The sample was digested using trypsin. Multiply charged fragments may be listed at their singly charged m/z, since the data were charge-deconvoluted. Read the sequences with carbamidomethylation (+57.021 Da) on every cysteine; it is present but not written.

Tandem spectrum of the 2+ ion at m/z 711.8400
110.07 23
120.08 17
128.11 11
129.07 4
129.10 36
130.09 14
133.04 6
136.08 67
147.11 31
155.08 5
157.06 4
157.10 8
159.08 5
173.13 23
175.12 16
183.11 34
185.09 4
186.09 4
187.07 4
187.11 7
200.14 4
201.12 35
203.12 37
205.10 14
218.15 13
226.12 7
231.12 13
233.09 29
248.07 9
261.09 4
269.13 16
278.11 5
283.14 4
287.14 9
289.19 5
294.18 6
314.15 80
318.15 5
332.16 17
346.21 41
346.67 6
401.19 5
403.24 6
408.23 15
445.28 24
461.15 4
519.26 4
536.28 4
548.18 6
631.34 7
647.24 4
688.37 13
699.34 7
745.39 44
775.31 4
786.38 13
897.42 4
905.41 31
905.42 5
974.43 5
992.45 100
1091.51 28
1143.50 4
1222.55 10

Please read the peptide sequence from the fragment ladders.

Precursor (2+) at m/z 711.8400: neutral mass 1421.665 Da.

y ladder, read from the C-terminal end, beginning with water plus a proton (19.018):
y1 147.11: +128.09 = K
y2 218.15: +71.04 = A
y3 289.19: +71.04 = A
y4 346.21: +57.02 = G
y5 445.28: +99.07 = V
y? 631.34: +186.06 = a mass that would fit W, or A + D, or E + G
y? 688.37: +57.03 = G
y? 745.39: +57.02 = G
y? 905.41: +160.02 = C(+57.02)
y? 992.45: +87.04 = S
y? 1091.51: +99.06 = V
y? 1222.55: +131.04 = M
Step from the final y ion to the whole peptide (MH+): 200.12 = a mass that would fit L/I + S, or T + V

b ions: N-terminus first, starting mass one proton (1.007):
b2 201.12: +200.11 = a mass that would fit L/I + S, or T + V
b3 332.16: +131.04 = M

Result: <200.11>MVSCGG<186.06>VGAAK, incomplete where a mass is shown.

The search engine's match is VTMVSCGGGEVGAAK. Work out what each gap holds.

VT weighs 200.116, for the gap of 200.11.
GE weighs 186.064, for the gap of 186.06.
Peptide mass: 1421.664 Da (calculated).

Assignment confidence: 99%
Peak labels: 147.11 [y1 +K], 218.15 [y2 +A], 289.19 [y3 +A], 346.21 [y4 +G], 445.28 [y5 +V], 631.34 [y7 +GE], 688.37 [y8 +G], 745.39 [y9 +G], 905.41 [y10 +C], 992.45 [y11 +S], 1091.51 [y12 +V], 1222.55 [y13 +M], 201.12 [b2 +VT], 332.16 [b3 +M], 129.10 [y1-H2O], 130.09 [y1-NH3], 200.14 [y2-H2O], 974.43 [y11-H2O], 183.11 [b2-H2O], 314.15 [b3-H2O], 173.13 [a2], 129.07 [int GA], 157.10 [int VG], 159.08 [int GE-CO], 187.07 [int GE], 187.11 [int VS], 203.12 [int MV-CO], 205.10 [int TM-CO], 231.12 [int MV], 233.09 [int TM], 248.07 [int SC], 318.15 [int MVS], 133.04 [imm C(cam)]